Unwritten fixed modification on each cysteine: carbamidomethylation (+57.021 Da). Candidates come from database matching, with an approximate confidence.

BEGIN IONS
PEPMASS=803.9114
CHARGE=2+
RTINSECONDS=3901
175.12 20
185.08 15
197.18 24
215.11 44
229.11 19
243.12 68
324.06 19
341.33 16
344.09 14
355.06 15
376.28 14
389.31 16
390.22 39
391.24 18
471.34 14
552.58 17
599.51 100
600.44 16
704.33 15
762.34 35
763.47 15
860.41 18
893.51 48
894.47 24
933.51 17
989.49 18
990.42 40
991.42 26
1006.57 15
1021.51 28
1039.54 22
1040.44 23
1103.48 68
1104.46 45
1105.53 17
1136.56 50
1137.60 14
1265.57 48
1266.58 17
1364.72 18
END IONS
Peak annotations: 175.12 y1 | 215.11 a2 | 243.12 b2 | 324.06 b3-H2O | 389.31 y3 | 471.34 b4 | 599.51 y5 | 600.44 y5 M+1 | 762.34 y6 | 763.47 y6 M+1 | 893.51 y7 | 894.47 y7 M+1 | 990.42 b8-H2O | 1021.51 y8 | 1136.56 y9 | 1137.60 y9 M+1 | 1265.57 y10 | 1266.58 y10 M+1 | 1364.72 y11
Proposed peptide: ELVEDQMYPLTLR, 0.99
PTMs: none | Elemental formula: C71H115N17O23S | Error: +0.6 ppm | Matched intensity: 57% | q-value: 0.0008 | Precursor neutral mass: 1605.808 Da

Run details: The enzyme used for digestion was trypsin. Instrument: Orbitrap Fusion; fragmentation: HCD. The fragment scans are low resolution (about ±0.5 m/z).